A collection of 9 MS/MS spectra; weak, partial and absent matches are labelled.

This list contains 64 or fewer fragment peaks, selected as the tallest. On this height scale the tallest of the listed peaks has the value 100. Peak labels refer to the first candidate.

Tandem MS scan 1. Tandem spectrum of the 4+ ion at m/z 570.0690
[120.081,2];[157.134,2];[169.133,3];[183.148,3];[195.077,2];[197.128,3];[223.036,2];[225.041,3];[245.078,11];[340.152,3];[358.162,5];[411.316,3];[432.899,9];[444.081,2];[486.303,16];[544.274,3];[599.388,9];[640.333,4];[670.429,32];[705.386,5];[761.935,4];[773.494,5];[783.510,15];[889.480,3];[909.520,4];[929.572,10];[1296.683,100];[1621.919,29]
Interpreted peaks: 1296.68 y11; 1621.92 y14; 432.90 y11+++; 705.39 y12++; 640.33 y11-NH3++; 761.94 y13++; 909.52 y16++; 197.13 int(PV); 169.13 int(PV-CO); 120.08 F immonium; 157.13 a2
Call: IAQM[Oxidation]PVVLIPIHFDRDAAVR (prob. 90%)
Precursor error: +0.2 ppm
Precursor neutral mass: 2276.247 Da

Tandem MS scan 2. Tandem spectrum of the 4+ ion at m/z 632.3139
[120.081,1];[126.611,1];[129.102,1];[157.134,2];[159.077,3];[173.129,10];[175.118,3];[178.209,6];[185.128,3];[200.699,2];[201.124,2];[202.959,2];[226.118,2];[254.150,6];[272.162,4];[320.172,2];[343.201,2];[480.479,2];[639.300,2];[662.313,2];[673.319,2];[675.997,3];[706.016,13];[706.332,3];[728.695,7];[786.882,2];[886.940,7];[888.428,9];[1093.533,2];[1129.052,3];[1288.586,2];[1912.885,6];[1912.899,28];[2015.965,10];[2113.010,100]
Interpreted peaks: 2113.01 y19; 2015.97 y18; 173.13 int(LS-CO); 728.70 y20+++; 254.15 b3-H2O; 272.16 b3; 185.13 b2; 175.12 y1; 159.08 int(SA); 201.12 int(LS); 157.13 a2; 343.20 b4
Call: ALSAAPPSPIC[Carbamidomethyl]SSGSPVRHAYMNR (prob. 90%)
Precursor error: -0.1 ppm
Precursor neutral mass: 2525.226 Da

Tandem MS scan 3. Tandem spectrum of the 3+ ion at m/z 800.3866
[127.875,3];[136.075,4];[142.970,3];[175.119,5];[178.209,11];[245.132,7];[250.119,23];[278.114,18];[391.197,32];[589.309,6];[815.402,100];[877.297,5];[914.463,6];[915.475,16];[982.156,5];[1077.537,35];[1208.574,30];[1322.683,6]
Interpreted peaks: 815.40 b14++; 1077.54 b9; 1208.57 b10; 175.12 y1; 136.08 Y immonium
Call: DVPLYRTTMMHRGAM[Oxidation]M[Oxidation]SITR (prob. 50%); or other (prob. 50%)
Precursor neutral mass: 2398.138 Da

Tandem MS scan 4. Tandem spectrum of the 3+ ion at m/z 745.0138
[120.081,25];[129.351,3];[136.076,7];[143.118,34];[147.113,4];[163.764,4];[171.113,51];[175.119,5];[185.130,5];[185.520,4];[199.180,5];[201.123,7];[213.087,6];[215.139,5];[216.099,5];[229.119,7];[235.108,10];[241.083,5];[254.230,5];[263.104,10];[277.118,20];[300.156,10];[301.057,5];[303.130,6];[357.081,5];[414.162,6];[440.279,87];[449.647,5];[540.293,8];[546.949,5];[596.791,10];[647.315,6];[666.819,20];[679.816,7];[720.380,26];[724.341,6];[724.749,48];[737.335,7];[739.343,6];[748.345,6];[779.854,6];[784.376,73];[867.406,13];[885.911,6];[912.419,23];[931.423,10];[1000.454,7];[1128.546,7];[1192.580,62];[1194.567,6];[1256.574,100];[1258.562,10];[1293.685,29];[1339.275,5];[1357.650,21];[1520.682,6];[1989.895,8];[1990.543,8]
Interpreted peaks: 1256.57 y10; 784.38 y6; 1192.58 y10-CH4SO; 171.11 b2; 143.12 a2; 720.38 y6-CH4SO; 120.08 F immonium; 1357.65 y11; 300.16 int(ALD); 931.42 y7; 540.29 y4; 779.85 y13++; 303.13 int(SNT); 739.34 precursor-NH3+++; 147.11 y1
Call: VALDFESNTPDLM[Oxidation]PM[Oxidation]HQQK (prob. 90%)
Precursor error: +0.2 ppm
Precursor neutral mass: 2232.020 Da

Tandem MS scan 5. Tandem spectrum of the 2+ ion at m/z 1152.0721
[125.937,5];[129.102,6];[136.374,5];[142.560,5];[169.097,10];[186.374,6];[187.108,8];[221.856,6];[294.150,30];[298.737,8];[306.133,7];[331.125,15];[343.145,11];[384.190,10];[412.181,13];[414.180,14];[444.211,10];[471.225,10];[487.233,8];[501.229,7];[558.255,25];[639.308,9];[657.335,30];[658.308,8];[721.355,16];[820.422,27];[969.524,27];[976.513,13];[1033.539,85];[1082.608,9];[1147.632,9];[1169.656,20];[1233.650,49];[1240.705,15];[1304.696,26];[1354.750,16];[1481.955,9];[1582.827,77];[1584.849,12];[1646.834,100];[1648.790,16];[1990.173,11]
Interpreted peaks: 1646.83 y16; 1033.54 y10; 1582.83 y16-CH4SO; 1233.65 y12; 294.15 y2; 820.42 y7; 1304.70 y13; 1169.66 y12-CH4SO; 721.36 y6; 331.13 int(SAGD); 414.18 int(PMNA); 976.51 y9; 412.18 b5-H2O; 343.15 int(NPM); 169.10 b2-H2O; 639.31 b7-H2O; 187.11 b2; 129.10 y1-H2O
Call: VSAGDLNPMNASIGGVVAQEVM[Oxidation]K (prob. 90%)
Precursor error: -0.0 ppm
Precursor neutral mass: 2302.130 Da

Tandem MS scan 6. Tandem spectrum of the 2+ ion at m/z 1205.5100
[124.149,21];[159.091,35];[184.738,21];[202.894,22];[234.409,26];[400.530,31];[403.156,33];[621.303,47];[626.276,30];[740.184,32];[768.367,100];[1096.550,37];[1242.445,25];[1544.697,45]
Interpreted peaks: 768.37 y7; 621.30 y6; 1096.55 y10; 159.09 W immonium; 403.16 b3
Call: WTDMGEFSC[Carbamidomethyl]EATNIFGSQMAK (prob. 60%); or other (prob. 40%)
Precursor neutral mass: 2409.005 Da

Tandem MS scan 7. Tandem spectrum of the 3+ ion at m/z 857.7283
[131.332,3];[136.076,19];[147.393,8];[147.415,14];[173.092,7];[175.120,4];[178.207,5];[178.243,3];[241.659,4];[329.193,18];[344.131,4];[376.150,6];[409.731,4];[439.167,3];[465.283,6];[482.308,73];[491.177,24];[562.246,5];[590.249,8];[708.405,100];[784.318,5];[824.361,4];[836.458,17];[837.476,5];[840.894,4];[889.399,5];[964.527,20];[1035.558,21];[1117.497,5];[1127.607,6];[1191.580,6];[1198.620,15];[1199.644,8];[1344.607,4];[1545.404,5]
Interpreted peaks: 708.41 y6; 482.31 y4; 491.18 int(PYDD); 1035.56 y9; 964.53 y8; 136.08 Y immonium; 836.46 y7; 1198.62 y10; 590.25 int(PYDDV); 173.09 b2; 376.15 int(PYD); 465.28 y4-NH3; 784.32 b7; 175.12 y1; 241.66 y4++; 409.73 y7-H2O++
Call: TAMETSYPYDDVYAQQPEPPIR (prob. 90%)
Precursor error: -0.2 ppm
Precursor neutral mass: 2570.163 Da

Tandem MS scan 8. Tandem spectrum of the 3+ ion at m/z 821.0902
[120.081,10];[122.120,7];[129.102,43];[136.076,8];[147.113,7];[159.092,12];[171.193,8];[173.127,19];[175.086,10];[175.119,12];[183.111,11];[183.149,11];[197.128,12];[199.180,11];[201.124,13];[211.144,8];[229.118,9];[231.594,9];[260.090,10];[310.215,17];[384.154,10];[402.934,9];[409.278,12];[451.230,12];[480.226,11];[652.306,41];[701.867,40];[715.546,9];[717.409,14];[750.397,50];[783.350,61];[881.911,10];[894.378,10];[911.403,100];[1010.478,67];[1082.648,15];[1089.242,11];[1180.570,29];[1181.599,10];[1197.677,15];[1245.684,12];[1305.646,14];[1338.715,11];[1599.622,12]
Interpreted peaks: 911.40 y7; 1010.48 y8; 783.35 y6; 652.31 y5; 1180.57 y10; 310.22 b6-NH3++; 451.23 y3; 175.12 y1; 197.13 int(VP); 409.28 int(VPVL); 1338.72 b13; 894.38 y7-NH3; 120.08 F immonium; 211.14 b2-NH3
Call: KVPVLVGVDNMEGLVQMSNFER (prob. 90%)
Precursor error: -0.7 ppm
Precursor neutral mass: 2460.249 Da

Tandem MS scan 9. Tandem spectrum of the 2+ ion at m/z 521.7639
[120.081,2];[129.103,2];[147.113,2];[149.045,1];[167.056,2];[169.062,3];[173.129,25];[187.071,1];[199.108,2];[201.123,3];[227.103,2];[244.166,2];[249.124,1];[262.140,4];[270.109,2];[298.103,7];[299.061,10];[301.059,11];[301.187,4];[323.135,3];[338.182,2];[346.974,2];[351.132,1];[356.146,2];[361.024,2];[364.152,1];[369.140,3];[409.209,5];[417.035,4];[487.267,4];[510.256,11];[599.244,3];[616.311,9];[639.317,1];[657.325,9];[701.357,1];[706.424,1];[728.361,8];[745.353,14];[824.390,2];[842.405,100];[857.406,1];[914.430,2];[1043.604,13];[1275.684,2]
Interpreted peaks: 842.41 y7; 173.13 a2; 745.35 y6; 616.31 y5; 409.21 b4-H2O; 487.27 y4; 301.19 y3; 201.12 b2; 599.24 int(PEEWG); 227.10 int(PE); 199.11 int(PE-CO); 147.11 y1; 244.17 y2; 356.15 int(PEE); 824.39 y7-H2O; 129.10 y1-H2O
Call: SIPEEWGPK (prob. 99%)
Precursor error: +0.1 ppm
Precursor neutral mass: 1041.513 Da

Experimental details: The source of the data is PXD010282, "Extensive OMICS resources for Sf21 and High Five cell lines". The study covers Spodoptera frugiperda and Trichoplusia ni. Digestion of the proteins employed trypsin. Where isotope peaks gave a fragment's charge, it was converted to its singly charged m/z.